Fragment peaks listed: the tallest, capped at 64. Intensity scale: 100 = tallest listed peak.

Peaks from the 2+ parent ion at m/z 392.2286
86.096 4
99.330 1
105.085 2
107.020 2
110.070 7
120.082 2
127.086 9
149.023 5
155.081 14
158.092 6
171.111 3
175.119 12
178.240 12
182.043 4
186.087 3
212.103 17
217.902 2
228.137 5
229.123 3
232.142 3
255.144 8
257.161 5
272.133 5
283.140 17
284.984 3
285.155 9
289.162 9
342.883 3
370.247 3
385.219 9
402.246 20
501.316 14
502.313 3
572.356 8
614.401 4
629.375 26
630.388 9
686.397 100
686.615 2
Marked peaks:
175.12  y1
232.14  y2
289.16  y3
402.25  y4
501.32  y5
572.36  y6
629.38  y7
686.40  y8
155.08  b2
212.10  b3
283.14  b4
158.09  y1-NH3
272.13  y3-NH3
385.22  y4-NH3
127.09  a2
255.14  a4
186.09  int(GGA)
228.14  int(GAV)
285.16  int(GGAV)
86.10  Imm-L/I
Best match: PGGAVLGGR
Est. probability: 99%
Theoretical neutral mass: 782.4399 Da
Error: +3.5 ppm
Matched intensity: 80%
Bond coverage: 8 of 8
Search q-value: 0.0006
Protein match: Lipoxygenase (lox, J7JU42)
Precursor neutral mass: 782.443 Da
Termini: one end was not made by the enzyme

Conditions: The material is from Pyropia haitanensis. Sample details: material: thalli; treatment: hydrated (control). The digest was prepared with trypsin. Fragmentation by HCD; spectra measured on Orbitrap Fusion Lumos.